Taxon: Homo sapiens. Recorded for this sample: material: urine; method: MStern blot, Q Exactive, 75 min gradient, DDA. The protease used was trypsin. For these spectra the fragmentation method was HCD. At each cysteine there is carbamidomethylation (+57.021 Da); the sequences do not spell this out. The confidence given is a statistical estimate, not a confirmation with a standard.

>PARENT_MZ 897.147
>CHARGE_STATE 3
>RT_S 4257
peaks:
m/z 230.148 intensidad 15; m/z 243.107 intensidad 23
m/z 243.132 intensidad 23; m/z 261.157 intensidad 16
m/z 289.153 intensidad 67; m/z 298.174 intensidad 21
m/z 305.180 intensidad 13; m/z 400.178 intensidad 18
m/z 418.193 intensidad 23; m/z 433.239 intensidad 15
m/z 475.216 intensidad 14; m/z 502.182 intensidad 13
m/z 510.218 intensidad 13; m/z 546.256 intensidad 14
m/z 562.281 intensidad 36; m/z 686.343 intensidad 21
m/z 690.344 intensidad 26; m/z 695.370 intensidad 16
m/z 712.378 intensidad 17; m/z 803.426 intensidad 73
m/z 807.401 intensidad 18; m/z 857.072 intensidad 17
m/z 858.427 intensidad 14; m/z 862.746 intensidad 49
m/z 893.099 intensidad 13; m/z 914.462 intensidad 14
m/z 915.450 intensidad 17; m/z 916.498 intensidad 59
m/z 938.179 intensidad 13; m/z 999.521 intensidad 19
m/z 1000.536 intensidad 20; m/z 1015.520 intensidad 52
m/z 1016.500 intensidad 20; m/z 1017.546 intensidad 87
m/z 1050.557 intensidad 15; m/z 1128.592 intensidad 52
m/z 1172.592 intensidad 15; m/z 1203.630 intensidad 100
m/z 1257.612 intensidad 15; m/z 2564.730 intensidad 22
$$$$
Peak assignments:
- 230.148: y2-18
- 243.107: QN internal
- 243.132: LE internal
- 305.180: y3
- 433.239: y4
- 562.281: y5
- 690.344: y6
- 803.426: y7
- 916.498: y8
- 1000.536: b16^2+
- 1017.546: y9
- 1203.630: y10
Proposed sequence: [Acetyl]-FLEQQNKVLDTKWTLLQEQGTK 70%; or FLEQQNKVLDTK[Acetyl]WTLLQEQGTK 15%; or FLEQQNK[Acetyl]VLDTKWTLLQEQGTK 5%
Localization is not certain.
Neutral mass: 2688.419 Da